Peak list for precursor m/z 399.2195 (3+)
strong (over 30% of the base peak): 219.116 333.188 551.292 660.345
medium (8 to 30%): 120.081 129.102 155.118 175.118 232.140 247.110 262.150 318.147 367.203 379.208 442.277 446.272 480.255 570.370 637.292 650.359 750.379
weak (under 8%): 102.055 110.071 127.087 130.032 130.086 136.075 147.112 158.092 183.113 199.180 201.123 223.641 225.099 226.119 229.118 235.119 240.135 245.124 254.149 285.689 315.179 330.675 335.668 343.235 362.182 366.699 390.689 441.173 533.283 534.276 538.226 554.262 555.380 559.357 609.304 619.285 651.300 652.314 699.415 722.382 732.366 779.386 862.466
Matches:
  VPHSSELLASR	99%
Elemental formula: C51H86N16O17 | Precursor mass error: +0.8 ppm | Matched intensity: 27% | Neutral mass: 1194.637 Da | Order not shown by the fragments: V1-H3, S4-E6
Fragment matches:
- 175.118: y1
- 262.150: y2
- 333.188: y3
- 446.272: y4
- 223.641: y4++
- 559.357: y5
- 862.466: y8
- 637.292: b6
- 750.379: b7
- 158.092: y1-NH3
- 245.124: y2-NH3
- 315.179: y3-H2O
- 379.208: y7-H2O++
- 619.285: b6-H2O
- 732.366: b7-H2O
- 722.382: a7
- 441.173: internal-HSSE
- 538.226: internal-PHSSE
- 102.055: immonium E
- 110.071: immonium H
Probable second peptide in the scan: M[+15.9949]VATFGR/2 at m/z 399.20, with y2 232.140, b2 247.110, b3 318.147, y4 480.255, y5 551.292, y6 650.359

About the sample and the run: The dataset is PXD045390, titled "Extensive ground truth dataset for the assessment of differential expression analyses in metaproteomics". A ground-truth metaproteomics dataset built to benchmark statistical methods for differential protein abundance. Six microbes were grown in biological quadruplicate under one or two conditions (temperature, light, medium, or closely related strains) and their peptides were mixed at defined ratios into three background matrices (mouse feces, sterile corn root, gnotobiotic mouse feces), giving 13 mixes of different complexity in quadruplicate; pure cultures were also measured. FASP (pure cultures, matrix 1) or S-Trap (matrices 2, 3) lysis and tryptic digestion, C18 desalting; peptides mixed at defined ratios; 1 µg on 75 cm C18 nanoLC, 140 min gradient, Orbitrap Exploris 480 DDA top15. The proteins had been digested by trypsin. Instrument: Orbitrap Exploris 480; fragmentation: HCD.